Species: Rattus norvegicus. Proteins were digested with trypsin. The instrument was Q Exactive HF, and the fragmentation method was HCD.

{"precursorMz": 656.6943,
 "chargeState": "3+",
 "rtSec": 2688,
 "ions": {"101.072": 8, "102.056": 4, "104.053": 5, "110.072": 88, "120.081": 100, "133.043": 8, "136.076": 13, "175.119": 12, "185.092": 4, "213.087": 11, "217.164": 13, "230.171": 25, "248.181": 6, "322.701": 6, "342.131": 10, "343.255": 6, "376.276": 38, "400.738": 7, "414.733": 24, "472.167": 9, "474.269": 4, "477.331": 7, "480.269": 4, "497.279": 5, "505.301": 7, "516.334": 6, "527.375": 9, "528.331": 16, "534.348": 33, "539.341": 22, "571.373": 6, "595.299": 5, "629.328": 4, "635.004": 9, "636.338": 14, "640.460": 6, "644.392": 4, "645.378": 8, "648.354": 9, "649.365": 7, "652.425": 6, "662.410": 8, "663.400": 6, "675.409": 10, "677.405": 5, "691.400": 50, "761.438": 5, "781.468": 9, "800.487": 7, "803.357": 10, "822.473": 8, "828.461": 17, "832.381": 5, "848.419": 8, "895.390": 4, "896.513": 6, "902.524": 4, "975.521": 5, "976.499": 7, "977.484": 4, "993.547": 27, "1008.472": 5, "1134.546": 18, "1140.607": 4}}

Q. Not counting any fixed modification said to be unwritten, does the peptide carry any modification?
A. Yes, it bears a TMT 6/10/11-plex tag on the N-terminus and a TMT 6/10/11-plex tag on K12.

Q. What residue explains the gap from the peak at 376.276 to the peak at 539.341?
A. The difference is 163.065, which corresponds to tyrosine (Y), residue mass 163.063.

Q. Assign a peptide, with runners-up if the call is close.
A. [+229.1629]-INAYHFPDELYK[+229.1629]
Confidence in the match: secure, 99%

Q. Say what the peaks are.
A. imm(E) (102.056) | imm(H) (110.072) | imm(F) (120.081) | imm(Y) (136.076) | int(PD-CO) (185.092) | int(PD) (213.087) | cleaved tag (230.171) | int(PDE) (342.131) | b1 (343.255) | y1 (376.276) | b5++ (414.733) | y6++ (497.279) | b3 (528.331) | y2 (539.341) | y3 (652.425) | a4 (663.400) | b4 (691.400) | y4 (781.468) | b5 (828.461) | b6 (975.521) | y6 (993.547) | y7 (1140.607)

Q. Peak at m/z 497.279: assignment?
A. You are looking at y6++ at m/z 497.279, which corresponds to the last 6 residues (PDELYK), charge 2+.

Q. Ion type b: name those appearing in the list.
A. b1, b3, b4, b5 and b6.